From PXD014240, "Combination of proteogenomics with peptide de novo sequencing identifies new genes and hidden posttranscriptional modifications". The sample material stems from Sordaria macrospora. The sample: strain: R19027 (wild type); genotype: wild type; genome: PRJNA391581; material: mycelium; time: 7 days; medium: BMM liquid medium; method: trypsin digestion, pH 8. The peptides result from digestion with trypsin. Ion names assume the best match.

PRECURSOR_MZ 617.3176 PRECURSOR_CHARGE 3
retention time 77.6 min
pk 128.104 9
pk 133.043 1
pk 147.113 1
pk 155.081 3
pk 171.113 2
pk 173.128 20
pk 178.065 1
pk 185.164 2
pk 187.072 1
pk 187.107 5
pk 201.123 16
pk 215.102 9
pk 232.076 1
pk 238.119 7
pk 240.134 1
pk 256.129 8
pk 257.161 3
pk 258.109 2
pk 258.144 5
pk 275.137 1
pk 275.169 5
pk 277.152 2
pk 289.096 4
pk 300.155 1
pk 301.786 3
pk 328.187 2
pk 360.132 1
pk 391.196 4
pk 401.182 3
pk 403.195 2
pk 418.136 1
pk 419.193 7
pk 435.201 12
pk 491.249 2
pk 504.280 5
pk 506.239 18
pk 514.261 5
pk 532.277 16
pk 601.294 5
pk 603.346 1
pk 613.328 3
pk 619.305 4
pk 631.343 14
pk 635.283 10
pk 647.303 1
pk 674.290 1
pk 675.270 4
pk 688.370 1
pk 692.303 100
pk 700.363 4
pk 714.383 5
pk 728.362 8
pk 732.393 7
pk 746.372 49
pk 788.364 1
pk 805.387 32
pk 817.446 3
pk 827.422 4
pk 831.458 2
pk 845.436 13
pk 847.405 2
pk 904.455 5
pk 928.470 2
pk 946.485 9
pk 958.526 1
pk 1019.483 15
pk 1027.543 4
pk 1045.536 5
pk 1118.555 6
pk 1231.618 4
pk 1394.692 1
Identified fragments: 147.113: y1 +K; 275.169: y2 +Q; 435.201: y3 +C[+57.0215]; 506.239: y4 +A; 635.283: y5 +E; 692.303: y6 +G; 805.387: y7 +L; 403.195: y7^2; 904.455: y8 +V; 1019.483: y9 +D; 1118.555: y10 +V; 1231.618: y11 +L; 1394.692: y12 +Y; 201.123: b2 +VT; 619.305: b6; 732.393: b7 +L; 831.458: b8 +V; 946.485: b9 +D; 257.161: y2-H2O; 258.144: y2-NH3; 674.290: y6-H2O; 675.270: y6-NH3; 788.364: y7-NH3; 601.294: b6-H2O; 714.383: b7-H2O; 928.470: b9-H2O; 1027.543: b10-H2O; 173.128: a2; 155.081: int. PG; 171.113: int. LG; 187.072: int. GE; 187.107: int. VD-CO; 215.102: int. VD; 232.076: int. AC[+57.0215]; 238.119: int. TPG-H2O; 256.129: int. TPG; 258.109: int. GEA; 277.152: int. YL; 289.096: int. C[+57.0215]Q; 300.155: int. LGE; 328.187: int. LVD; 360.132: int. AC[+57.0215]Q; 418.136: int. GEAC[+57.0215]; 419.193: int. PGTY; 491.249: int. YLVD; 532.277: int. PGTYL; 631.343: int. PGTYLV; 133.043: imm C(cam)
First choice: VTPGTYLVDVLGEAC[+57.0215]QK
ID confidence: 0.99
Not ruled out: n/a
Chemical formula: C81H132N20O27S; Calculated mass: 1848.9292 Da; Precursor mass error: +1.0 ppm; Bonds covered: 13 of 16; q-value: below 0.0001; Neutral mass: 1848.931 Da